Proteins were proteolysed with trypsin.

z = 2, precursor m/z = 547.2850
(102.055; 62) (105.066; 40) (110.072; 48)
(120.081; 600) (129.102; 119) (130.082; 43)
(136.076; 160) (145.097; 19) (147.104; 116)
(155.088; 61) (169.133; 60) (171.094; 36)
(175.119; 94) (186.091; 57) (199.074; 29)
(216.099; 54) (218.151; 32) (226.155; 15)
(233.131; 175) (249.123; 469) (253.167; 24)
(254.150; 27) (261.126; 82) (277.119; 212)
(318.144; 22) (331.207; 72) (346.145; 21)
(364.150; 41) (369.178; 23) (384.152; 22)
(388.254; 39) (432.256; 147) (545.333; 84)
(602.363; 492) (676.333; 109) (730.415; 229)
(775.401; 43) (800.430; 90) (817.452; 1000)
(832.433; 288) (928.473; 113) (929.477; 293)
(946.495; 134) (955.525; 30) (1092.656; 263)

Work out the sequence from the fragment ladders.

The precursor has m/z 547.2850 and charge 2+, which gives a neutral mass of 1092.555 Da.

y ladder (C-terminus first), start = water + proton (19.018):
y1 175.119: +156.101 = R
y 331.207: +156.088 = possibly R, or G + V
y 432.256: +101.049 = T
y 602.363: +170.107 = possibly A + V, or G + L/I
y 730.415: +128.052 = Q
y 817.452: +87.037 = S
y 946.495: +129.043 = E
From the final y ion to the full peptide (MH+): 147.07 = F

b series from the N-terminal end, starting value H+ (1.007):
b2 277.119: +276.112 = possibly E + F
b3 364.150: +87.031 = S

So far the sequence reads FESQ[170.107]T[156.088]R, with masses in place of the unread parts.

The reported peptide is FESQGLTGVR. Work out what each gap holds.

170.107: GL, 170.106 by calculation
156.088: GV, 156.090 by calculation
The peptide's calculated mass is 1092.556 Da.

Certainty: 0.99
Peak labels:
mz,ion
102.06,immonium E
120.08,immonium F
175.12,y1+
216.10,int(SQ)
249.12,a2+
277.12,b2+
331.21,y3+
364.15,b3+
432.26,y4+
602.36,y6+
730.42,y7+
800.43,y8-NH3+
817.45,y8+
929.48,y9-NH3+
946.50,y9+